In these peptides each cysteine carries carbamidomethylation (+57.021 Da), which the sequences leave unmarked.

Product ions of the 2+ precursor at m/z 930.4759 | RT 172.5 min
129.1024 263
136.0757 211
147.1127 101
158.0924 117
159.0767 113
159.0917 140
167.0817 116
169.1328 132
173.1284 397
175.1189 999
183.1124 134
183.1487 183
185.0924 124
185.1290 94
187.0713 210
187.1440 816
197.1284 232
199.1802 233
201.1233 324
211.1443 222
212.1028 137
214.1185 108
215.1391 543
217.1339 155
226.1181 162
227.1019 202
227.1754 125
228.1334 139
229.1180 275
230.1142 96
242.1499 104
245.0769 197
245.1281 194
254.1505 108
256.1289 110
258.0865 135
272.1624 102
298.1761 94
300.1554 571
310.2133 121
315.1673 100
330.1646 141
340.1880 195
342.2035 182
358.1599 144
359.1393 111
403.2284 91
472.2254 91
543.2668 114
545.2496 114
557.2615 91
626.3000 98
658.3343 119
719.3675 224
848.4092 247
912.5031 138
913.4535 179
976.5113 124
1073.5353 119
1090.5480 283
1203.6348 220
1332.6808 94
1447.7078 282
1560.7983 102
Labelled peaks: {"175.1189": "y1", "403.2284": "y3", "719.3675": "y6", "848.4092": "y7", "976.5113": "y8", "1090.5480": "y9", "1203.6348": "y10", "1332.6808": "y11", "1447.7078": "y12", "1560.7983": "y13", "187.0713": "b2", "300.1554": "b3", "158.0924": "y1-NH3", "658.3343": "y11-NH3²⁺", "159.0767": "a2", "272.1624": "a3", "342.2035": "int. DLI", "358.1599": "int. IDE"}
Assignment: ADLIDEINKEQTSLDR (99%)
Modified residues: none
Elemental formula: C77H130N22O31
Theoretical neutral mass: 1858.9272 Da
Bond coverage: 11 of 15
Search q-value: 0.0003

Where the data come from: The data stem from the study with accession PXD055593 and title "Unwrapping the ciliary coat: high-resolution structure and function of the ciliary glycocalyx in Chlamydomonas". Organism: Chlamydomonas reinhardtii. Sample conditions: strain: M32; genotype: wild type; material: isolated cilia. The peptides result from digestion with trypsin. Peptides were fragmented with HCD and the spectra were recorded on Q Exactive HF.